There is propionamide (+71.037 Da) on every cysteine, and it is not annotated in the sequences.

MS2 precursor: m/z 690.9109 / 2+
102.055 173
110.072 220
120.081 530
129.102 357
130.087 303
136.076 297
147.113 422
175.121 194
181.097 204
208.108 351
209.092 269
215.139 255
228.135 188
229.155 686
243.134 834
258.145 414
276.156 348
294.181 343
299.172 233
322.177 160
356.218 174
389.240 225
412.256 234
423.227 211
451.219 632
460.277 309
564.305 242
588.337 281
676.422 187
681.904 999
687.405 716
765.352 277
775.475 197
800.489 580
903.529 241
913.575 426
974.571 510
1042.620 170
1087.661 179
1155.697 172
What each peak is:
| m/z | ion |
|---|---|
| 102.055 | E immonium |
| 129.102 | y1-H2O |
| 130.087 | y1-NH3 |
| 147.113 | y1 |
| 208.108 | b2-H2O |
| 209.092 | b2-NH3 |
| 215.139 | LE-CO internal |
| 228.135 | VQ internal |
| 243.134 | LE internal |
| 258.145 | y2-H2O |
| 276.156 | y2 |
| 299.172 | VQA internal |
| 322.177 | b3-NH3 |
| 356.218 | LEL internal |
| 389.240 | y3 |
| 412.256 | IVQA internal |
| 451.219 | b4-NH3 |
| 460.277 | y4 |
| 564.305 | b5-NH3 |
| 588.337 | y5 |
| 681.904 | p-H2O 2+ |
| 687.405 | y6 |
| 775.475 | b7-H2O |
| 800.489 | y7 |
| 903.529 | b8-H2O |
| 913.575 | y8 |
| 974.571 | b9-H2O |
| 1042.620 | y9 |
| 1087.661 | b10-H2O |
| 1155.697 | y10 |
Rank 1: QPLELIVQAIEK (prob. 99%)
Chemical formula: C63H109N15O19 | Theoretical neutral mass: 1379.8024 Da | Share of listed intensity explained: 77% | Bonds covered: 10 of 11 | Observed mass: 1379.807 Da | Order not shown by the fragments: Q1-P2

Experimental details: Protease: trypsin. The instrument used was Q Exactive.